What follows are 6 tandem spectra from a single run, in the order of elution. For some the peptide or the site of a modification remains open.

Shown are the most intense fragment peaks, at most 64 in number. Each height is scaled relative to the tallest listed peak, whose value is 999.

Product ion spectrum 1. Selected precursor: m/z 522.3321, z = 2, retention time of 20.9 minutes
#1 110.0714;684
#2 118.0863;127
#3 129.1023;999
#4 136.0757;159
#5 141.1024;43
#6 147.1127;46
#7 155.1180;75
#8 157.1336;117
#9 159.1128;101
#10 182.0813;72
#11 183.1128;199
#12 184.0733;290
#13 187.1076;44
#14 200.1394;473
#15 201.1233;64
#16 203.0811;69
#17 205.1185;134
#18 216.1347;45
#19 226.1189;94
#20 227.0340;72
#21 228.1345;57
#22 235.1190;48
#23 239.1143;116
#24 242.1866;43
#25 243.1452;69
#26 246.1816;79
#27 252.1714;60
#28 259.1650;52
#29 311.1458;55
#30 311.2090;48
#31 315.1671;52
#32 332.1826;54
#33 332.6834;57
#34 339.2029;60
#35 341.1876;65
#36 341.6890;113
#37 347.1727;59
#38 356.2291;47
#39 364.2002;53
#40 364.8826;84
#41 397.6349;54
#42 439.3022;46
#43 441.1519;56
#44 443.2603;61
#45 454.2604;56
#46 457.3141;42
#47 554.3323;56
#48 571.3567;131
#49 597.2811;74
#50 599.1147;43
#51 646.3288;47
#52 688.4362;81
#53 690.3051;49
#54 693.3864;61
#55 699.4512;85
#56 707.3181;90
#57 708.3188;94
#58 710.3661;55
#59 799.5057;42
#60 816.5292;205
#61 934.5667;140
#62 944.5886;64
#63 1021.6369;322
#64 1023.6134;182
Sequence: NLKSKINKV (0.90)
Intensity explained: 19% | Residues the ladder does not order: N1-L2, I6-N7
Assigned peaks:
118.0863 y1
200.1394 a2
228.1345 b2
246.1816 y2
339.2029 b3-NH3
356.2291 b3
443.2603 b4
554.3323 b5-NH3
571.3567 b5
688.4362 y6
799.5057 y7-NH3
816.5292 y7

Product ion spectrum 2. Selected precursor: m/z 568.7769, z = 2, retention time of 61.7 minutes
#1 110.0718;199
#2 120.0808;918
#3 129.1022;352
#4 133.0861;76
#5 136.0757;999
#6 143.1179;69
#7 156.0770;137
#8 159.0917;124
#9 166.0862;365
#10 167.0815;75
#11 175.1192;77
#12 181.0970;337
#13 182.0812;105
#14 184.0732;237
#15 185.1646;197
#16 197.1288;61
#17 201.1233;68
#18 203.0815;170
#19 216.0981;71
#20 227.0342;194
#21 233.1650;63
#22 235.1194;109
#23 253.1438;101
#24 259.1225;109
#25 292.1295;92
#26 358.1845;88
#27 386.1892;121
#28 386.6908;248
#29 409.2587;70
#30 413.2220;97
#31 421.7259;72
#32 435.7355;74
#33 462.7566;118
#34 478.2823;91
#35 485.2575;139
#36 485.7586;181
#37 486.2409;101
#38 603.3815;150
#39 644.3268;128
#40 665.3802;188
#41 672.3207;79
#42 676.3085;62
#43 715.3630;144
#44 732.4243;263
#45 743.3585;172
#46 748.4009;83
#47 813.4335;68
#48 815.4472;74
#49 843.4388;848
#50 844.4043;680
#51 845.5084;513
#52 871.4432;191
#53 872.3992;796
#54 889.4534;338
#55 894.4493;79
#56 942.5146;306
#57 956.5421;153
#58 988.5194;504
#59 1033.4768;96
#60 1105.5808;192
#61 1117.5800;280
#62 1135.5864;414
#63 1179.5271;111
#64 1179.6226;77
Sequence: SQRNWAEVF (0.95)
Intensity explained: 26% | Residues the ladder does not order: S1-Q2, R3-N4
Assigned peaks:
120.0808 immonium F
159.0917 immonium W
166.0862 y1
216.0981 b2
486.2409 b4
644.3268 a5
672.3207 b5
715.3630 a6
743.3585 b6
844.4043 a7
872.3992 b7

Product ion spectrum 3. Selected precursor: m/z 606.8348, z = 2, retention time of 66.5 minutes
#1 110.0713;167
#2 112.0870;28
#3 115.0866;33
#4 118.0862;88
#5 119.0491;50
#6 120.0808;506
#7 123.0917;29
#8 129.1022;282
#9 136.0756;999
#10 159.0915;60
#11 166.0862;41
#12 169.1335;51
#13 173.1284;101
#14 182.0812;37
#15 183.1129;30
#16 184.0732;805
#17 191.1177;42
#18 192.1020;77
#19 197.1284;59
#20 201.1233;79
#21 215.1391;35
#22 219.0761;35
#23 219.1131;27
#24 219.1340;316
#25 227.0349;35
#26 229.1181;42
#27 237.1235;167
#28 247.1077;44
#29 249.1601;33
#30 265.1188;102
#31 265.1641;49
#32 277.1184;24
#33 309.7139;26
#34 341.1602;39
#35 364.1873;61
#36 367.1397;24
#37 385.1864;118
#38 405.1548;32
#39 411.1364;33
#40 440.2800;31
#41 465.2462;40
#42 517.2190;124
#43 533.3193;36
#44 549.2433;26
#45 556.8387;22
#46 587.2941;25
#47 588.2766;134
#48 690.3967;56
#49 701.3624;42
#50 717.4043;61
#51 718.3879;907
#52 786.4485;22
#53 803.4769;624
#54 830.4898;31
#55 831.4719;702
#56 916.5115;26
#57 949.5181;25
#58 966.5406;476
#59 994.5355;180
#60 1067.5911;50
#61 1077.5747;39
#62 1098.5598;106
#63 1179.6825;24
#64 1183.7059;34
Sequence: RVFSDIIYTV (0.90)
Intensity explained: 65% | Residues the ladder does not order: R1-I6
Assigned peaks:
112.0870 immonium R-NH3
118.0862 y1
120.0808 immonium F
136.0756 immonium Y
201.1233 y2-H2O
219.1340 y2
229.1181 int DI
237.1235 int YT-CO
247.1077 int YT-H2O
265.1188 int YT
364.1873 y3-H2O
587.2941 b5-H2O
588.2766 b5-NH3
690.3967 a6
701.3624 b6-NH3
718.3879 b6
803.4769 a7
831.4719 b7
966.5406 a8
994.5355 b8
1077.5747 b9-H2O

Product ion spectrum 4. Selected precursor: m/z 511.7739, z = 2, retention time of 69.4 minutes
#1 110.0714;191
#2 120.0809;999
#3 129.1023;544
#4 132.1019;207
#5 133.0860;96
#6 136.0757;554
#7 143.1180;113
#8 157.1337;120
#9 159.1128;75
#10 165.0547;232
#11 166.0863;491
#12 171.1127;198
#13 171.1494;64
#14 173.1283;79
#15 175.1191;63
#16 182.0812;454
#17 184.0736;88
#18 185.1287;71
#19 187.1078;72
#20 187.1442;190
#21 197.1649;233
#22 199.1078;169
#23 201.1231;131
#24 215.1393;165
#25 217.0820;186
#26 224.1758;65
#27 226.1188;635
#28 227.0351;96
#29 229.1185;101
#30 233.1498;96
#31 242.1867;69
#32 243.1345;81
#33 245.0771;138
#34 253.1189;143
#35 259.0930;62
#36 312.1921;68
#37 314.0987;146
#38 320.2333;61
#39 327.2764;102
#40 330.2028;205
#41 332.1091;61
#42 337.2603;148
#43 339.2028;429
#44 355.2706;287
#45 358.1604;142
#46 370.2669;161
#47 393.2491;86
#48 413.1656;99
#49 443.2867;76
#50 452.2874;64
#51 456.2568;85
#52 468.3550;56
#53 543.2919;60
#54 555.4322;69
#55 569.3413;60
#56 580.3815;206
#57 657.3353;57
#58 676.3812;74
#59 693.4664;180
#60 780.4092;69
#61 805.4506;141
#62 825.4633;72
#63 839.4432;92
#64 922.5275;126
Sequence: IEDIFATTL (0.35)
Assigned peaks:
120.0809 immonium F
132.1019 y1
215.1393 a2
233.1498 y2
243.1345 b2
358.1604 b3
780.4092 y7
Probable second peptide in the scan: KLIPQLPTL, charge 2, m/z 511.83; its peaks: b2 242.1867, y3 330.2028, b3 355.2706, y4 443.2867, b5 580.3815, b6 693.4664

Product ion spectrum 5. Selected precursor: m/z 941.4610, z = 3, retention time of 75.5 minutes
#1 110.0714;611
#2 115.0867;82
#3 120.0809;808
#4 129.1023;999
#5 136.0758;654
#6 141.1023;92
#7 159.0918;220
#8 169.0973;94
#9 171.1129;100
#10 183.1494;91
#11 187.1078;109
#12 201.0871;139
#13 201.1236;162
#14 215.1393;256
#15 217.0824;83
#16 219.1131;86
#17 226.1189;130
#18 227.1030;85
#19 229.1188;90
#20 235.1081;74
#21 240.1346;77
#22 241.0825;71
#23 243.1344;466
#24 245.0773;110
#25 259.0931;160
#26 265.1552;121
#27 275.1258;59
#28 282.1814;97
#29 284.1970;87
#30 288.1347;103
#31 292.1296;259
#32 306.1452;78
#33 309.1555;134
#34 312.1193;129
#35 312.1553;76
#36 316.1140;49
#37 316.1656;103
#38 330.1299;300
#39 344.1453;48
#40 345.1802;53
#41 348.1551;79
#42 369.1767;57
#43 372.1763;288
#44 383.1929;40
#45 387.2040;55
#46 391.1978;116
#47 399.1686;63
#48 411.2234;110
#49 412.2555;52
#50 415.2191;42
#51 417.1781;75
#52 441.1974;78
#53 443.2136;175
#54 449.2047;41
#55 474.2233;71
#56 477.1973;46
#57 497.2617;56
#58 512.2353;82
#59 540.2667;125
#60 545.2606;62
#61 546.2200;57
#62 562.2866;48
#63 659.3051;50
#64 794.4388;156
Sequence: unidentified

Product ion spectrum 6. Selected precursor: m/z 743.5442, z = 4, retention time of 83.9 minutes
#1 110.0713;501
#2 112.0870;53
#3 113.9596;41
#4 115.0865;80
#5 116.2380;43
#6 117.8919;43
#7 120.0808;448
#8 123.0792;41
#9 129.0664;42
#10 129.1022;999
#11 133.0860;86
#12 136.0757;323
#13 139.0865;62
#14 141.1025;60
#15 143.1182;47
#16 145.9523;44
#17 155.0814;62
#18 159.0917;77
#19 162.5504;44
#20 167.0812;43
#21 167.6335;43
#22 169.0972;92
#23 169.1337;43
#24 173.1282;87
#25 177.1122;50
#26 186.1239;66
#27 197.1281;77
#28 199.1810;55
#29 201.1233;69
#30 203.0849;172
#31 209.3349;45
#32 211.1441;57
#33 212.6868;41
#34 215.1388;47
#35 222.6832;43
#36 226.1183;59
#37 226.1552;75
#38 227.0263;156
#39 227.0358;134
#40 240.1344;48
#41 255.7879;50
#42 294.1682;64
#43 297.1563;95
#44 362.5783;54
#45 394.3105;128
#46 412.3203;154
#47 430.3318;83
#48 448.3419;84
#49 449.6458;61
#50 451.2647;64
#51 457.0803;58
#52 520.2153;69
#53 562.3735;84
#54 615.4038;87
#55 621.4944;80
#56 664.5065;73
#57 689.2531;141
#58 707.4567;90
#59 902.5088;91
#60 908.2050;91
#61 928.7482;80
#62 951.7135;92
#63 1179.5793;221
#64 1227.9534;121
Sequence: unassigned

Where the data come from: Organism of origin: Homo sapiens. The peptides under study were measured in the absence of a protease digestion step. Instrument for these spectra: orbitrap.